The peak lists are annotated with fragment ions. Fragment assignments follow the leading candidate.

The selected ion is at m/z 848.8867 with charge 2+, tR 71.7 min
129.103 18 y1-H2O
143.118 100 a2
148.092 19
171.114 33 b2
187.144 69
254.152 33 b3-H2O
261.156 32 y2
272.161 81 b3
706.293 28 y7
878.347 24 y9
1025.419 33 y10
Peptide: GITIDATFGDSGDADNK
ID confidence: probable
Mods: none
Matched intensity: 81%
Neutral mass: 1695.759 Da

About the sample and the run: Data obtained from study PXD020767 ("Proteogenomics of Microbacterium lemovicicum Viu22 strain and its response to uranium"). Derived from Microbacterium sp. LEw-1055. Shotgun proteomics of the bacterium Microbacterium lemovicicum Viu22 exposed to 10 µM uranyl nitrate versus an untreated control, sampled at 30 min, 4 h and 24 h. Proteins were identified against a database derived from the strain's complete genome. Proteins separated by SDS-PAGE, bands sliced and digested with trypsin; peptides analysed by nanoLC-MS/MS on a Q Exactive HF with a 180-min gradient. Sample details: strain: Viu22. enzyme=trypsin. MS instrument: Q Exactive HF.